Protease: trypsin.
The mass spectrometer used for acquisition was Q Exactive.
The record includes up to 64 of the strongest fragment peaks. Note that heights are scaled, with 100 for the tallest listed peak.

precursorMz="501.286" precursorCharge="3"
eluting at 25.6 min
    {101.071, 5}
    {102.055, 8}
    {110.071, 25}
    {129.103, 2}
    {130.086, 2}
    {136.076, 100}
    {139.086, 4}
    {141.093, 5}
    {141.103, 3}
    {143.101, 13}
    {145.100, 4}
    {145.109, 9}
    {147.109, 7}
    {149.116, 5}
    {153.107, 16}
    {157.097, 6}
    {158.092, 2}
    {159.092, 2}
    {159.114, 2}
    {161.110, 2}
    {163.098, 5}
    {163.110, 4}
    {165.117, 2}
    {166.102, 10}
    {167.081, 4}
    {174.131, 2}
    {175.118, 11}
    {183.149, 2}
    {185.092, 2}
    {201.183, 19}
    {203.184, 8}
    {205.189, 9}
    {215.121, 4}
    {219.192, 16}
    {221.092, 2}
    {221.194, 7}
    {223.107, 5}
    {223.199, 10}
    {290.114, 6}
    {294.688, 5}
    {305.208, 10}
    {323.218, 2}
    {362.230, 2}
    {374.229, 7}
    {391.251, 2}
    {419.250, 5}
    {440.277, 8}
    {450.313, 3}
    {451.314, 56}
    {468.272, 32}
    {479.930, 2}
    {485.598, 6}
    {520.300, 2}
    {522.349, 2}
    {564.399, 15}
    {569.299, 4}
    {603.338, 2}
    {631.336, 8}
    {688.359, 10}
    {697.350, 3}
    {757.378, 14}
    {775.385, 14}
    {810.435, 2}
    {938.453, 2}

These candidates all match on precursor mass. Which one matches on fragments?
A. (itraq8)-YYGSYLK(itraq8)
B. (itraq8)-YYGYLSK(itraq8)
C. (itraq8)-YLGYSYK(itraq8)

Best fit: A

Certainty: 99%
Identified fragments:
m/z 136.076: imm. Y
m/z 221.092: internal YG
m/z 440.277: a1
m/z 451.314: y1
m/z 468.272: b1
m/z 564.399: y2
m/z 603.338: a2
m/z 631.336: b2
m/z 688.359: b3
m/z 757.378: b4-H2O
m/z 775.385: b4
m/z 938.453: b5